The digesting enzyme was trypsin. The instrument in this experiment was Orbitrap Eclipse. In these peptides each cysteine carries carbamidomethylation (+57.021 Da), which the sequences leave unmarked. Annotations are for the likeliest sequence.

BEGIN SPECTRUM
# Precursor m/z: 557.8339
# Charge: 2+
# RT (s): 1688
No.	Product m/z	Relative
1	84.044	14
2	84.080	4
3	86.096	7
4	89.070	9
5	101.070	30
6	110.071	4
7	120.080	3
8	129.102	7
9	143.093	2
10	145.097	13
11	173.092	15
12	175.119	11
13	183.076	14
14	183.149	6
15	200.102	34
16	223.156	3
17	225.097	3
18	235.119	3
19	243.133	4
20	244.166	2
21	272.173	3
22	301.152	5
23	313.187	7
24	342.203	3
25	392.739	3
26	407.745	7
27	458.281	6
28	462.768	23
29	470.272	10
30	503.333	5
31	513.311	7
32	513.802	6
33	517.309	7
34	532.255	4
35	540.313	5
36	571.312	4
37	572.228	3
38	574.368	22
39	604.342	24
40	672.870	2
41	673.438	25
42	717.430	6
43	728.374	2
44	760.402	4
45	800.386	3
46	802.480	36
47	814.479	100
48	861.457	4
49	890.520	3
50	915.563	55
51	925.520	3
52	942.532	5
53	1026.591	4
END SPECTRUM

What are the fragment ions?
175.12: y1
503.33: y4
574.37: y5
673.44: y6
802.48: y7
915.56: y8
458.28: y8 2+
200.10: b2
313.19: b3
392.74: y7-H2O 2+
1026.59: y9-NH3
513.31: y9-H2O 2+
513.80: y9-NH3 2+
183.08: b2-NH3
243.13: int(LE)
342.20: int(LEV)
84.04: E-H2O immonium
84.08: K-NH3 immonium
86.10: L/I immonium
101.07: Q immonium

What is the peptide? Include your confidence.
AQLEVASLKR
Estimated confidence: 99%
Further peaks fit a co-eluting peptide: TAQPISGATIR, 2+, precursor 557.81. Ions: b2 173.09, b3 301.15, y5 517.31, y6 604.34, y7 717.43, y8 814.48, y9 942.53